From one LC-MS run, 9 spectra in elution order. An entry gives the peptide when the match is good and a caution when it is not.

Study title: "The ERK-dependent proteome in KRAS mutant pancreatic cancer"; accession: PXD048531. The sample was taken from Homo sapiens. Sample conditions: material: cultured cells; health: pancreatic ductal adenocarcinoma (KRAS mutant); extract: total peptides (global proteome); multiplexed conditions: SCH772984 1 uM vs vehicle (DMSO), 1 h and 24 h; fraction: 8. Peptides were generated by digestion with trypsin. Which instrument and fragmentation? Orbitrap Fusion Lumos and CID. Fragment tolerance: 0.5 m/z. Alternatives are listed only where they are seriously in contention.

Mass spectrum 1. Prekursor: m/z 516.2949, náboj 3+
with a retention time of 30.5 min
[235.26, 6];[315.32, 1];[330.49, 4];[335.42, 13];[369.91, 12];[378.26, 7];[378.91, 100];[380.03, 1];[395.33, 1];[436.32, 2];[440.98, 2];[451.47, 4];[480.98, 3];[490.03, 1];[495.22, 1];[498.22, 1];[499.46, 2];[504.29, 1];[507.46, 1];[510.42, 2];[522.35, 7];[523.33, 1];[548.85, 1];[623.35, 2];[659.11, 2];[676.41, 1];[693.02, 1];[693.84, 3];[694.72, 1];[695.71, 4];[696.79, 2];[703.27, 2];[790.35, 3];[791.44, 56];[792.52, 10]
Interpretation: (tmtpro)-ELEDPHAK(tmtpro)
Match confidence: 85%
Close rivals: something else (15%)
Elemental formula: C56[13C]14H113N13[15N]4O21; Calculated monoisotopic mass: 1545.8648 Da; Error: -1.2 ppm; Source protein: Pre-mRNA-splicing factor ATP-dependent RNA helicase DHX16 (DHX16, O60231); Order not fixed by the main ion series: E1-D4, P5-H6
Matched peaks:
y4-H2O++ 369.91
y4++ 378.91
y1 451.47
y2 522.35
y2 isotope 523.33
b4 791.44
b4 isotope 792.52

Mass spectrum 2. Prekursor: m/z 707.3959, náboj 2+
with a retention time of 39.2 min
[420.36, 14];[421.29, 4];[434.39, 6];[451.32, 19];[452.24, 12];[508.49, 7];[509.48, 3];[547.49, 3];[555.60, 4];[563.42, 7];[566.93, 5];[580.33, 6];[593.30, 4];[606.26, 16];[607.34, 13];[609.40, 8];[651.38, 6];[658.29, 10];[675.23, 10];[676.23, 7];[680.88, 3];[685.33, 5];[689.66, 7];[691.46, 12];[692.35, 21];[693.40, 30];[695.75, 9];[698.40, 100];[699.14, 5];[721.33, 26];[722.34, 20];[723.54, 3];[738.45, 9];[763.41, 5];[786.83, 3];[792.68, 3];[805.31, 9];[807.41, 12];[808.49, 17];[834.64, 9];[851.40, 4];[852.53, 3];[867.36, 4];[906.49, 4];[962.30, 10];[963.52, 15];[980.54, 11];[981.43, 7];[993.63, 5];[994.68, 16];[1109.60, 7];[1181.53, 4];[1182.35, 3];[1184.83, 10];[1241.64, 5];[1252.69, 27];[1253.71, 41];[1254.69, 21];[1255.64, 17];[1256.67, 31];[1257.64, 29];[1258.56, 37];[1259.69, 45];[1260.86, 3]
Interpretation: (tmtpro)-DEGSVGNK(tmtpro)
Match confidence: 50%
Close rivals: (tmtpro)-ENSGAAEK(tmtpro) (5%); something else (45%)
Matched peaks (top candidate):
b1 420.36
b1 isotope 421.29
y1-NH3 434.39
y1 451.32
y2-H2O 547.49
b3 606.26
b4-H2O 675.23
b4 693.40
p-H2O++ 698.40
y4 721.33
y5 808.49
b7 963.52
y7 994.68

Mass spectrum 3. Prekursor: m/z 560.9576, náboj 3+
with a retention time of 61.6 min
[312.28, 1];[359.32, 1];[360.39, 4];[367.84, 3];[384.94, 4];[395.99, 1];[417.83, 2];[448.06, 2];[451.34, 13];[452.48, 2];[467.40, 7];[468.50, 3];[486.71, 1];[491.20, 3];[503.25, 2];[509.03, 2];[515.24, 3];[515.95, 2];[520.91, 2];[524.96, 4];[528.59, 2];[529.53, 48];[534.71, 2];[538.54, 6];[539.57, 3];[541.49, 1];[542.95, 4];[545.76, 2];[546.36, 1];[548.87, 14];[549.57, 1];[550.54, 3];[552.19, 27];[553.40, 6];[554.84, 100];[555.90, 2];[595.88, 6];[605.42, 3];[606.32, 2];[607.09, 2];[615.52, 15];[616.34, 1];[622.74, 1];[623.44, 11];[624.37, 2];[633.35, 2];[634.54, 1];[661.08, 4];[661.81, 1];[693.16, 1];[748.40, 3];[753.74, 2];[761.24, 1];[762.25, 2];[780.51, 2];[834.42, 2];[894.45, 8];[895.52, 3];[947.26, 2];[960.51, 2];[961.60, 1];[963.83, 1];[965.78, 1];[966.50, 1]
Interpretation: not identified

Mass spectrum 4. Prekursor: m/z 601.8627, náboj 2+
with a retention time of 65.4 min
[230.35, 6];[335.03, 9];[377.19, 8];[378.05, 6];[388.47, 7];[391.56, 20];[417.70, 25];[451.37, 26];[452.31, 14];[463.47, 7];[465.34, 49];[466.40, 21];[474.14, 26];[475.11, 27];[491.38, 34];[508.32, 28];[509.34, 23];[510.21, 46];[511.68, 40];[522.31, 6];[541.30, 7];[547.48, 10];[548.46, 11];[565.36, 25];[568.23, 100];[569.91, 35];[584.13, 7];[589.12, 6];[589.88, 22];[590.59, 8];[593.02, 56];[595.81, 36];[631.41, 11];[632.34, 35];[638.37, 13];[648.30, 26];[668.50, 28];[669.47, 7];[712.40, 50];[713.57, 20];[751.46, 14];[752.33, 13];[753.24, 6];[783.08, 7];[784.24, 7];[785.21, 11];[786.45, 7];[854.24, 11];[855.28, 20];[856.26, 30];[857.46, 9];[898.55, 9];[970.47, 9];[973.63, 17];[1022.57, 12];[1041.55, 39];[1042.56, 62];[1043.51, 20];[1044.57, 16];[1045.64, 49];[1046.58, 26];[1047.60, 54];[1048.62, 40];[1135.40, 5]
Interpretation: unidentified

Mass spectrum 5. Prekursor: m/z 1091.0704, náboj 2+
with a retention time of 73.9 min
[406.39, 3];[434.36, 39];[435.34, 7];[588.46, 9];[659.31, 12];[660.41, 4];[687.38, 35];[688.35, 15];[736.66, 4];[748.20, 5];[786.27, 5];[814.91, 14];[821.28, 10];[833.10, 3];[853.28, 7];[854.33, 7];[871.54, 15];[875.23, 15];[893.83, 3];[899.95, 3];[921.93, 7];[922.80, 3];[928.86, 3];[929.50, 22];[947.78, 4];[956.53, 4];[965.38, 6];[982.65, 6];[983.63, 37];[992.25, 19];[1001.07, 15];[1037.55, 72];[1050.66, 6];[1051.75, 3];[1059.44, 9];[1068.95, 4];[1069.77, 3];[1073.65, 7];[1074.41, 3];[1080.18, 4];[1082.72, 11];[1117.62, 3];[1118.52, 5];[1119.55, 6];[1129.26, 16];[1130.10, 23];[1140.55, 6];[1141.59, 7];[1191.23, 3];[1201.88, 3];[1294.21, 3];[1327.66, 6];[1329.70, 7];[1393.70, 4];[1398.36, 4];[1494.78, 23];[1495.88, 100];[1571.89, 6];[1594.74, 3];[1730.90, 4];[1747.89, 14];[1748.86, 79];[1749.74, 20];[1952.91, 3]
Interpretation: (tmtpro)-EPGVPASVSTVSYGELER
Match confidence: 90%
Close rivals: none
Elemental formula: C89[13C]7H154N22[15N]2O33; Calculated monoisotopic mass: 2180.1286 Da; Error: -1.1 ppm; Source protein: Isoform 2 of Myosin-14 (MYH14, Q7Z406-2); Order not fixed by the main ion series: P2-G3, P5-V8, S9-V11, S12-R18
Matched peaks:
a1 406.39
b1 434.36
b1 isotope 435.34
b3 588.46
a4 659.31
b4 687.38
b4 isotope 688.35
y7 853.28
y10 1140.55
y14 1494.78
y17-NH3 1730.90
y17 1747.89

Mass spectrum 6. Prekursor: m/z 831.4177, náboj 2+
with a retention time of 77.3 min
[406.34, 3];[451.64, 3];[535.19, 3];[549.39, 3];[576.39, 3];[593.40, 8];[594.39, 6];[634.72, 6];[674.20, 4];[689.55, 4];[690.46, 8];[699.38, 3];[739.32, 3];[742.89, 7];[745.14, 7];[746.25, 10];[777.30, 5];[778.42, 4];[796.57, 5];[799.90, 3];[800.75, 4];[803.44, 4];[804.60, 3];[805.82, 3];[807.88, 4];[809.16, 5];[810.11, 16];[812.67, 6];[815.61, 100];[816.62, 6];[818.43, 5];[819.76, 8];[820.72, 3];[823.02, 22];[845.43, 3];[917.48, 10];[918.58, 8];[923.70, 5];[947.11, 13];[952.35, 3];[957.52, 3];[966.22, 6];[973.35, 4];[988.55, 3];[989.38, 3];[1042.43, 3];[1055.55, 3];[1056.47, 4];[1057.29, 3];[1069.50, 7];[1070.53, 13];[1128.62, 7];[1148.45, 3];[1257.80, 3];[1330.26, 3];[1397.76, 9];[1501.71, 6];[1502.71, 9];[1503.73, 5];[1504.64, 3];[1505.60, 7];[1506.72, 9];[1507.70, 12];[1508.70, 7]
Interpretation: (tmtpro)-TEGFC(cam)GLPSFSR
Match confidence: 65%
Close rivals: something else (35%)
Matched peaks:
b1 406.34
b2 535.19
y5-NH3 576.39
y5 593.40
b4 739.32
y7-NH3 746.25
b7 1069.50
y9 1070.53
b8-H2O 1148.45

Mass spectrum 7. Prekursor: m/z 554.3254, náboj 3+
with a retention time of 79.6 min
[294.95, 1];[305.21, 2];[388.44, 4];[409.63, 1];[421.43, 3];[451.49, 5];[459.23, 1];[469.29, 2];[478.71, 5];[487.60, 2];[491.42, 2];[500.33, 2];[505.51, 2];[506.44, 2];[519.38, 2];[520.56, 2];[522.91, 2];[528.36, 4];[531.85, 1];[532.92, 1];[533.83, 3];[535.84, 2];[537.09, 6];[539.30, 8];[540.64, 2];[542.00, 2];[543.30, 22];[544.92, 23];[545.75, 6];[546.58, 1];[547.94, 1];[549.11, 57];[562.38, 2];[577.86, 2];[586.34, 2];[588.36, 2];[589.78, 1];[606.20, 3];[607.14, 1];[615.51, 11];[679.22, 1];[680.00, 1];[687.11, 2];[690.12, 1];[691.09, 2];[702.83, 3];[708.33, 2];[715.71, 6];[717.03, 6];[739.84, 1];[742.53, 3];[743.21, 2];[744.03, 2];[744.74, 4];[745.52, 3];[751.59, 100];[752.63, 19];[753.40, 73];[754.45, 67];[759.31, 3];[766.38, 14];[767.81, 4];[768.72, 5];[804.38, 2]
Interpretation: no confident match

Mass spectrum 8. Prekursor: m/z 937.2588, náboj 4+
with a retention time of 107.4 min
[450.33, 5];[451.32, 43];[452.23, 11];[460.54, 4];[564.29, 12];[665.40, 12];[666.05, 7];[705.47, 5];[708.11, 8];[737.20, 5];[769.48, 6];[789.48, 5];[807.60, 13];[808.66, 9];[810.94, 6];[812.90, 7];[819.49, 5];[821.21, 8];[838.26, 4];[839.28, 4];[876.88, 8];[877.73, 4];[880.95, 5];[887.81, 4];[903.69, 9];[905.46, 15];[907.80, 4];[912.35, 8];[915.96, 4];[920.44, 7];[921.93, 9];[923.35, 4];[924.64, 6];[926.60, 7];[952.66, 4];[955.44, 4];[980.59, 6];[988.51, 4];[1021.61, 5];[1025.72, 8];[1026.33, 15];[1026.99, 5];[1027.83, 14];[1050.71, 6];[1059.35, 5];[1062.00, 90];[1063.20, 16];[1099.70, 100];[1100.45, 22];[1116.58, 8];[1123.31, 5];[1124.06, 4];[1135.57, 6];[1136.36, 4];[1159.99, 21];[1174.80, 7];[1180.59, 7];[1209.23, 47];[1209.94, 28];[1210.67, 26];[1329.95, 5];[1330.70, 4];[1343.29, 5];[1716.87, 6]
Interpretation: no peptide assigned

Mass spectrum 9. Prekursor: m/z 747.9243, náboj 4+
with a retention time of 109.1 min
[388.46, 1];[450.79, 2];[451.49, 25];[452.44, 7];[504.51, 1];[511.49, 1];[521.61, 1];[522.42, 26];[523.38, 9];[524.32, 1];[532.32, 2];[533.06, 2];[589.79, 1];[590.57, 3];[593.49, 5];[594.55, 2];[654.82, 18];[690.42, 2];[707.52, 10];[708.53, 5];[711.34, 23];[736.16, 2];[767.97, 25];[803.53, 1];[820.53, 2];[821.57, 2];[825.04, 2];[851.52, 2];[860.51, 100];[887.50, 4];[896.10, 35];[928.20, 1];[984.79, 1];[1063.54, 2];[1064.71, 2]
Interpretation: (tmtpro)-TDLSNIPGLLAIDQVLPEESQK(tmtpro)
Match confidence: 60%
Close rivals: something else (40%)
Matched peaks:
y1 451.49
y1 isotope 452.44
y13++ 887.50